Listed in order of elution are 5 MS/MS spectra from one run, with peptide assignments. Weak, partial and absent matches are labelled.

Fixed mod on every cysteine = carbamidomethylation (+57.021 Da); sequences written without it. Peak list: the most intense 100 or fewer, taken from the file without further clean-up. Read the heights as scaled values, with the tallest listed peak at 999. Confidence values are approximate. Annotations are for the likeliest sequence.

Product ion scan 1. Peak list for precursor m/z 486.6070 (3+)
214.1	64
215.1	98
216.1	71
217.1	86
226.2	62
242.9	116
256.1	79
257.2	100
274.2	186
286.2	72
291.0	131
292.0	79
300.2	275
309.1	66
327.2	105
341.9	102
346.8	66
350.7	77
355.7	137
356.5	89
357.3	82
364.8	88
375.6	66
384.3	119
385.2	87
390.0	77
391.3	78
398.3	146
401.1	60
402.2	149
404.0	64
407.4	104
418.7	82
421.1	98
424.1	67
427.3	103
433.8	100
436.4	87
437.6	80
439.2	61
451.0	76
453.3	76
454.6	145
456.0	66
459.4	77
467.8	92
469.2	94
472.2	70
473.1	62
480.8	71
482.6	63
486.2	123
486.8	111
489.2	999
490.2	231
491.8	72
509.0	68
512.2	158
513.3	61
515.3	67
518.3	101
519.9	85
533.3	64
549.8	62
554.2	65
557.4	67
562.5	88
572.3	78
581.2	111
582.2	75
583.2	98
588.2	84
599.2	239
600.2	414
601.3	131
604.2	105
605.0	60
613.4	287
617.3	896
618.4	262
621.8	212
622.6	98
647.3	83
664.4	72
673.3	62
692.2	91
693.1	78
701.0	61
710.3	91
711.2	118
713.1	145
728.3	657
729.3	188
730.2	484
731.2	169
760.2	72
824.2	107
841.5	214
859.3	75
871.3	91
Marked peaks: {"274.2": "y(2) +VR", "402.2": "y(3) +Q", "489.2": "y(4) +S", "617.3": "y(5) +Q", "730.2": "y(6) +L", "859.3": "y(7) +E", "512.2": "b(4)", "728.3": "b(6) +SE", "364.8": "b(6)^2+", "841.5": "b(7) +L", "600.2": "y(5)-NH3", "384.3": "b(3) or y(3)-H2O", "599.2": "b(5) or y(5)-H2O", "490.2": "y(4) isotope", "513.3": "b(4) isotope", "601.3": "y(5)-NH3 isotope", "618.4": "y(5) isotope", "729.3": "b(6) isotope", "731.2": "y(6) isotope"}
Candidate peptides: {"LK[Methyl]QQSELQSQVR": "fairly high"}
Formula: C61H108N20O21 | Neutral mass: 1456.799 Da | Stretches of unproven order: L1-Q4, V11-R12

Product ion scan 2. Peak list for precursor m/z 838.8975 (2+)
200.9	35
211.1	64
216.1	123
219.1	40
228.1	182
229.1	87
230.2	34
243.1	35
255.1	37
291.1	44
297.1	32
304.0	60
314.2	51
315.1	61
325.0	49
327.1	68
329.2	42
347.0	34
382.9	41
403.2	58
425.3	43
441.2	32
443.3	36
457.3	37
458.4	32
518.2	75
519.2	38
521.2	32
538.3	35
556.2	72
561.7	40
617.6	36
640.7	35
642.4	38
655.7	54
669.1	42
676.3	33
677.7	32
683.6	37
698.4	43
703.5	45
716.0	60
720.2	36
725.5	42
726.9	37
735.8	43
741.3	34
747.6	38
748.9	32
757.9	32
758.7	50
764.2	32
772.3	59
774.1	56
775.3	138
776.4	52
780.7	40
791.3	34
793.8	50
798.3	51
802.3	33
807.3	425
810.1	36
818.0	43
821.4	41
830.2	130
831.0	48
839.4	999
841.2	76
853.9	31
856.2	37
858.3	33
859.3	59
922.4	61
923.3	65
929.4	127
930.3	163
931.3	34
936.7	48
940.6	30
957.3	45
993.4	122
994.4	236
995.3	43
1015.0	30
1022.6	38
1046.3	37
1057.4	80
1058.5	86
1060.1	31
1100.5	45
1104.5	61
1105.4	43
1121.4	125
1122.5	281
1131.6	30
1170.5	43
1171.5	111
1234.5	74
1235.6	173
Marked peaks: {"304.0": "y(2) +ER", "403.2": "y(3) +V", "518.2": "y(4) +N[Deamidated]", "775.3": "y(6) +QE", "922.4": "y(7) +M[Oxidation]", "993.4": "y(8) +A", "1121.4": "y(9) +Q", "1234.5": "y(10) +L", "725.5": "y(12)^2+ +SQ", "228.1": "b(2) +VQ", "315.1": "b(3) +S", "556.2": "b(5) +QL", "211.1": "b(2)-NH3", "297.1": "b(3)-H2O", "538.3": "b(5)-H2O", "1131.6": "a(10)", "830.2": "p-H2O^2+", "776.4": "y(6) isotope"}
Candidate peptides: {"VQSQLQAM[Oxidation]QEN[Deamidated]VER": "high"}
Formula: C67H113N21O27S | Neutral mass: 1675.780 Da | Stretches of unproven order: V1-Q2, Q9-E10, E13-R14

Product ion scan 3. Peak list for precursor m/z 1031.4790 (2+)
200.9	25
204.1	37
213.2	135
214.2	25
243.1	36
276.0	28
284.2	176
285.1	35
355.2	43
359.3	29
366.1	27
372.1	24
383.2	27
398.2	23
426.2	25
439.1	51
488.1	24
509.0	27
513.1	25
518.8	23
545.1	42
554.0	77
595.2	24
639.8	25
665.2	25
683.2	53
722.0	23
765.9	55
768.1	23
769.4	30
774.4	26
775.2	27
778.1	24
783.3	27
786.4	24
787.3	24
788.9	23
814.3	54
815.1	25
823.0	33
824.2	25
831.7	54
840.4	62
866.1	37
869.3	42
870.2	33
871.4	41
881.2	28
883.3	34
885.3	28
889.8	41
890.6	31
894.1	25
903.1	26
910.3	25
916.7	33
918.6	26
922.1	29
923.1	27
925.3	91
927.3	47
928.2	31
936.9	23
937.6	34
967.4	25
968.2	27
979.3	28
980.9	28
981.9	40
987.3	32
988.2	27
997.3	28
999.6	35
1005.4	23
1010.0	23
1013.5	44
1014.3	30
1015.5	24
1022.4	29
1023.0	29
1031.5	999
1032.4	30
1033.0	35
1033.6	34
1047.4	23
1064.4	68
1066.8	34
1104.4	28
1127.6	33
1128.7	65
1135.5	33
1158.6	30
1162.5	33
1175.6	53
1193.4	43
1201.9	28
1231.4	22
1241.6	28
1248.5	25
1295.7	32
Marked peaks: {"276.0": "y(2) +EK", "439.1": "y(3) +Y", "554.0": "y(4) +D", "683.2": "y(5) +E", "814.3": "y(6) +M", "927.3": "y(7) +L", "1064.4": "y(8) +H", "1193.4": "y(9) +E", "783.3": "y(12)^2+ +QEN[Deamidated]", "840.4": "y(13)^2+ +N", "889.8": "y(14)^2+ +V", "925.3": "y(15)^2+ +A", "981.9": "y(16)^2+ +L", "213.2": "b(2) +VL", "284.2": "b(3) +A", "383.2": "b(4) +V", "1135.5": "b(10)", "1248.5": "b(11) +L", "665.2": "y(5)-H2O", "910.3": "y(7)-NH3", "1047.4": "y(8)-NH3", "355.2": "a(4)", "1022.4": "p-H2O^2+", "815.1": "y(6) isotope", "928.2": "y(7) isotope"}
Candidate peptides: {"VLAVNQEN[Deamidated]EHLMEDYEK": "medium", "VLAVN[Deamidated]QENEHLMEDYEK": "very low", "VLAVNQ[Deamidated]ENEHLMEDYEK": "very low"}
Neutral mass: 2060.943 Da

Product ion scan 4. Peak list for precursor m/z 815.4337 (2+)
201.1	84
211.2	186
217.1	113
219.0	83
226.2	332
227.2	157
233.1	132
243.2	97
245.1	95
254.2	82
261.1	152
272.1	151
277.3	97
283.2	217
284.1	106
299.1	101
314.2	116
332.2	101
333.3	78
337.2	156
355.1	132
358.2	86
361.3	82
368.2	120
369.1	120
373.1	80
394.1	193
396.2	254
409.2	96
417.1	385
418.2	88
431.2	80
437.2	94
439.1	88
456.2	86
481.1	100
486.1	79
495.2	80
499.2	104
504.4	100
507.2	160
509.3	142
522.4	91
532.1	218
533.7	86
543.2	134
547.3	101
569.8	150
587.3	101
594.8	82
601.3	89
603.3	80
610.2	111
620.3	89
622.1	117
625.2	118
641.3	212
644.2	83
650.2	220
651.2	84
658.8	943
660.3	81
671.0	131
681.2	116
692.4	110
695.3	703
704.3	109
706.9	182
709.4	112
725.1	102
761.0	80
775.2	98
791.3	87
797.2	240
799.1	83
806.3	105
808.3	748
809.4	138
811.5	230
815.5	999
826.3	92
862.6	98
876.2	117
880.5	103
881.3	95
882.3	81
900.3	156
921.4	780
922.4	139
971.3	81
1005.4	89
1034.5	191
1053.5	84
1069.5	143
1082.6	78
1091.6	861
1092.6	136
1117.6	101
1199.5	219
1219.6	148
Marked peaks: {"417.1": "y(4)", "532.1": "y(5) +N[Deamidated]", "695.3": "y(6) +Y", "808.3": "y(7) +L", "921.4": "y(8) +L", "1034.5": "y(9) +L", "1091.6": "y(10) +G", "1219.6": "y(11) +Q", "658.8": "y(12)^2+ +P", "314.2": "b(3) +ALE", "709.4": "b(7)", "791.3": "y(7)-NH3", "806.3": "p-H2O^2+", "418.2": "y(4) isotope", "809.4": "y(7) isotope", "922.4": "y(8) isotope", "1092.6": "y(10) isotope"}
Candidate peptides: {"ALEPQGLLLYN[Deamidated]GNAR": "fairly high"}
Formula: C72H116N20O23 | Neutral mass: 1628.853 Da | Stretches of unproven order: A1-E3, G12-R15

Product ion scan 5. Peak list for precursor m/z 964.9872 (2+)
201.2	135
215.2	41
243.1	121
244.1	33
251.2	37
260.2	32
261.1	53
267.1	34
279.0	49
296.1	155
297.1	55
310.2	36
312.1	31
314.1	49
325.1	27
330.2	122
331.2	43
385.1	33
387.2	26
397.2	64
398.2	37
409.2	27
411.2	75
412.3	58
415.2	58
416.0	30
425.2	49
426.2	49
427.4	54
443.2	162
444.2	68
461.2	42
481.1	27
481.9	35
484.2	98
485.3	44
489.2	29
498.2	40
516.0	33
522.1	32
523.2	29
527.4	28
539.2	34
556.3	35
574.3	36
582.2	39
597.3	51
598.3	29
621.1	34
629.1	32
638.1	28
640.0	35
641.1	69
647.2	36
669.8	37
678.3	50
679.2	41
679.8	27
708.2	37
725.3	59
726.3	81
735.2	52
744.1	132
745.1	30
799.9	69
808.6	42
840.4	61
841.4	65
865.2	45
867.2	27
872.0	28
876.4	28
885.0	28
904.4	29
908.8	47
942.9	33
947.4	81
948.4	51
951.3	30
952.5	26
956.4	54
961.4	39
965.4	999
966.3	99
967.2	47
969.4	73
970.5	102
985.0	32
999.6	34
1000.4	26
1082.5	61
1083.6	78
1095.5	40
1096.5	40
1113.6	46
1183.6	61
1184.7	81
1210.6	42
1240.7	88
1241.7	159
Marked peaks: {"260.2": "y(2) +LK", "397.2": "y(3) +H", "484.2": "y(4) +S", "597.3": "y(5) +L", "725.3": "y(6) +Q", "840.4": "y(7) +D", "969.4": "y(8) +E", "1082.5": "y(9) +L", "1183.6": "y(10) +T", "1240.7": "y(11) +G", "678.3": "y(12)^2+ +N[Deamidated]", "744.1": "y(13)^2+ +M", "201.2": "b(2) +IS", "314.1": "b(3) +I", "443.2": "b(4) +E", "574.3": "b(5) +M", "296.1": "b(3)-H2O", "425.2": "b(4)-H2O", "556.3": "b(5)-H2O"}
Candidate peptides: {"ISIEMN[Deamidated]GTLEDQLSHLK": "fairly high"}
Formula: C82H137N21O30S | Neutral mass: 1927.960 Da | Stretches of unproven order: I1-S2, L16-K17

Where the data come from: The biological material was derived from Homo sapiens. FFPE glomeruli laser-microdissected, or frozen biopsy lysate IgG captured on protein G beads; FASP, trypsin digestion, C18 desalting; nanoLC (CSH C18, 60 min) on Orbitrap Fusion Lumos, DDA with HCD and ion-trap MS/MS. Digestion: trypsin. Acquisition details: instrument Orbitrap Fusion Lumos, fragmentation HCD. Low-resolution MS/MS; allow 0.5 m/z on fragment masses.